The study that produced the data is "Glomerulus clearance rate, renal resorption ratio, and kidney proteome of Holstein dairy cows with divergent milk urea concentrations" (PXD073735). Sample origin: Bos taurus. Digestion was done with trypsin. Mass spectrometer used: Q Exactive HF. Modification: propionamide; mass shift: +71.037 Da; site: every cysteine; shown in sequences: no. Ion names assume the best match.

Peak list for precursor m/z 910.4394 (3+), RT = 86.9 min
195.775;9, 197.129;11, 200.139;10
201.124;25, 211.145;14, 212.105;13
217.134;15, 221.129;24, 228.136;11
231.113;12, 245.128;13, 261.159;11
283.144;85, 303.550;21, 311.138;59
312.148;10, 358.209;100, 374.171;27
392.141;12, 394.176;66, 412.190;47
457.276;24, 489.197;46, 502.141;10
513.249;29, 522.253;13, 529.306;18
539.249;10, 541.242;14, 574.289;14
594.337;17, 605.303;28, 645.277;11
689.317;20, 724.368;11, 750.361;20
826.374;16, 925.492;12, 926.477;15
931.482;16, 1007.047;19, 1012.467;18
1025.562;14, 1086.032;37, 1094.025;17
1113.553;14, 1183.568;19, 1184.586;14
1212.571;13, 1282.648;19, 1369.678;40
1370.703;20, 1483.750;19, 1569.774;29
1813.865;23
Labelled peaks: 261.159 = y2 +NK | 358.209 = y3 +P | 457.276 = y4 +V | 594.337 = y5 +H | 925.492 = y8 +SMI | 1183.568 = y10 +EE | 1282.648 = y11 +V | 1369.678 = y12 +S | 1569.774 = y14 +SL | 1086.032 = y19 2+ | 311.138 = b2 +YF | 412.190 = b3 +T | 394.176 = b3-H2O | 541.242 = b4-H2O | 283.144 = a2 | 197.129 = int. VP | 201.124 = int. IS | 212.105 = int. PN | 217.134 = int. FP-CO | 245.128 = int. FP | 374.171 = int. PFE | 489.197 = int. PFED | 689.317 = int. PFEDIS
Matches:
- YFTFPFEDISLSVEESMIHVPNK 99%
PTMs: none | Chemical formula: C127H185N27O38S | Theoretical neutral mass: 2728.3095 Da | Intensity explained: 60% | Bond coverage: 12 of 22 | Protein match: Glycogen debranching enzyme (AGL, A0AAA9SJD1) | Residues: 429-451 | Neutral mass: 2728.296 Da